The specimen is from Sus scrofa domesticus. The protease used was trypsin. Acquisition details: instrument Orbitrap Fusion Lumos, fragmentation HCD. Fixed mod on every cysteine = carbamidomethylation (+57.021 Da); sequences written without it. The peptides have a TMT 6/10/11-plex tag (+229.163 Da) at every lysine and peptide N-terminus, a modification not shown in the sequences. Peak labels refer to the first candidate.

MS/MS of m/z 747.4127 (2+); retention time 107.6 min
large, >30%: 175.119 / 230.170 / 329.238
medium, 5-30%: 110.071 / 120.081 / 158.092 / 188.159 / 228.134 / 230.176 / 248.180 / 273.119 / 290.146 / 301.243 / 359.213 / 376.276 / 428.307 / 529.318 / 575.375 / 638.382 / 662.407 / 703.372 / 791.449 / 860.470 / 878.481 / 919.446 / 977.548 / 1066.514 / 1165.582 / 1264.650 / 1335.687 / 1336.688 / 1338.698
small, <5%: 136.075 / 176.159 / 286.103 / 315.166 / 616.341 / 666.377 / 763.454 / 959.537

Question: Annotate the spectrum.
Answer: 175.119: y1; 290.146: y2; 616.341: y5; 703.372: y6; 919.446: y8; 1066.514: y9; 1165.582: y10; 329.238: b1; 428.307: b2; 575.375: b3; 662.407: b4; 791.449: b5; 878.481: b6; 977.548: b7; 158.092: y1-NH3; 273.119: y2-NH3; 860.470: b6-H2O; 959.537: b7-H2O; 301.243: a1; 763.454: a5; 228.134: VQ internal; 315.166: SVQ internal; 120.081: Imm-F; 230.170: cleaved tag

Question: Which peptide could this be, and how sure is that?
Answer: VVFSESVQVDR
Match probability: 0.99
Alternative assignments: n/a

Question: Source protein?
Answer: Periplakin (PPL, F1RK90), residues 1668 to 1678 (not unique: other genes encoding it, 3).

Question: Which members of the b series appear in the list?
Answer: b1, b2, b3, b4, b5, b6 and b7.

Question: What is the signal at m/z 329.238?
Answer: mz=329.238; ion=b1; description=the first residue (V), charge 1+

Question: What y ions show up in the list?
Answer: y1, y2, y5, y6, y8, y9 and y10.